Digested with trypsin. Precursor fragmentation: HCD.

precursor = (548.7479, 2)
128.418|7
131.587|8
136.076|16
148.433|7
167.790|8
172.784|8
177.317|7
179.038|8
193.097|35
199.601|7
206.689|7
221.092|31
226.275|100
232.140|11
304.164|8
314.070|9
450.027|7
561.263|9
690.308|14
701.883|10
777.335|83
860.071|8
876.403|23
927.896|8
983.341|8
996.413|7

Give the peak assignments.
232.140 y2 +GR, 561.263 y5 +EEA, 690.308 y6 +E, 777.335 y7 +S, 876.403 y8 +V, 221.092 b2 +GY, 193.097 a2, 136.076 immonium Y

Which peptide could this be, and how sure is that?
1) GYVSEEEAGR [high]

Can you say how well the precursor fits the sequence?
The theoretical value, m/z 548.7489, yields a relative error of -1.8 ppm.

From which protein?
Protochlorophyllide reductase, chloroplastic (PORA, Q39617, Chlamydomonas reinhardtii), residues 332 to 341.

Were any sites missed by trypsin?
The peptide contains none.

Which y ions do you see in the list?
y2, y5, y6, y7 and y8.